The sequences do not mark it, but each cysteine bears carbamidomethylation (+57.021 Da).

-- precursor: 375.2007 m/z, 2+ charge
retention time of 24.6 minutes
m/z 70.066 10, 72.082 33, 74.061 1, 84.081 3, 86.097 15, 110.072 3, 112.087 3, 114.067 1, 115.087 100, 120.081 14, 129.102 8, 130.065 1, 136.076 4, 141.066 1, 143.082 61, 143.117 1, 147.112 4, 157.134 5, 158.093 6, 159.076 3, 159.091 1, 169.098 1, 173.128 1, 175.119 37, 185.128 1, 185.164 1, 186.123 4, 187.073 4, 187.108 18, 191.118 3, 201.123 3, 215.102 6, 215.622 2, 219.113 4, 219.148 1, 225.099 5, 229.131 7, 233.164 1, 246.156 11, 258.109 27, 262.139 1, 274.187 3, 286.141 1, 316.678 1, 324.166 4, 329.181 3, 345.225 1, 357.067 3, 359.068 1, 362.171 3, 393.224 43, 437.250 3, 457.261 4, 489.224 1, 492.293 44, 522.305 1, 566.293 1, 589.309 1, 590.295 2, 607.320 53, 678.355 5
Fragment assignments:
mz,ion
175.119,y1+ +R
246.156,y2+ +A
393.224,y3+ +F
492.293,y4+ +V
607.320,y5+ +D
678.355,y6+ +A
143.082,b2+ +AA
258.109,b3+ +D
158.093,y1-NH3+
229.131,y2-NH3+
589.309,y5-H2O+
590.295,y5-NH3+
115.087,a2+
159.076,internal-AD-CO
187.073,internal-AD
187.108,internal-DV-CO
191.118,internal-FA-CO
215.102,internal-DV
219.113,internal-FA
286.141,internal-ADV
362.171,internal-DVF
72.082,V immonium
112.087,R-NH3 immonium
120.081,F immonium
Rank 1: AADVFAR
Confidence: 0.99
Mods: none; Molecular formula: C33H52N10O10; Calculated monoisotopic mass: 748.3868 Da; Share of listed intensity explained: 82%; Backbone bonds with an ion: 6 of 6; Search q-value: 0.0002; Protein: Intracellular proteinase with glutamine amidotransferase-like domain (Partial match) (FRAAL5336, Q0REY3); Organism: Frankia alni

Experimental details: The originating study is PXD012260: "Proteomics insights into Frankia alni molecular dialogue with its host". The sample under study is from Frankia alni ACN14a. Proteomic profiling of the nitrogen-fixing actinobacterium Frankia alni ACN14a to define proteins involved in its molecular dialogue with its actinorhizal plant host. Proteolysis: trypsin. Measurements were performed with Q Exactive as the instrument.